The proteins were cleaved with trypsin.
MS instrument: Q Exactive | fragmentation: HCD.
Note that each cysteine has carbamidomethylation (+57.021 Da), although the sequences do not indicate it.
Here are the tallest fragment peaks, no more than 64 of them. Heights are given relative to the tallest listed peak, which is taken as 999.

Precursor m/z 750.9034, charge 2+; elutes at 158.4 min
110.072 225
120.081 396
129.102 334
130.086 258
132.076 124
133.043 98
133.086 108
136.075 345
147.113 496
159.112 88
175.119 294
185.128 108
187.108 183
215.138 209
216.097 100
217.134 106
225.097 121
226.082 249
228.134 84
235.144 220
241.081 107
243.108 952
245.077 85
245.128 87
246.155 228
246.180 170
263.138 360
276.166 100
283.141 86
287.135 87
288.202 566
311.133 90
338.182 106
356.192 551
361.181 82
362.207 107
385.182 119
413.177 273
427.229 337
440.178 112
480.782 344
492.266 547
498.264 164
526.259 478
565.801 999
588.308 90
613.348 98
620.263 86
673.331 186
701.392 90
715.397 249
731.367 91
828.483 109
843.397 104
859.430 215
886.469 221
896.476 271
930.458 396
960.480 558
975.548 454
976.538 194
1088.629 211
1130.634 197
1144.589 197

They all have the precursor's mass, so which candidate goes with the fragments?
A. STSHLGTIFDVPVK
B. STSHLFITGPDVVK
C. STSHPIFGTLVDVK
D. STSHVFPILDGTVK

B: STSHLFITGPDVVK.

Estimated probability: 99%
Annotation:
imm H: 110.072
imm F: 120.081
y1-H2O: 129.102
y1-NH3: 130.086
y1: 147.113
y2: 246.180
int(SHL): 338.182
int(FIT): 362.207
a4: 385.182
b4: 413.177
a5: 498.264
b5: 526.259
y11^2: 613.348
b6: 673.331
y7: 715.397
y8: 828.483
y9: 975.548
y10: 1088.629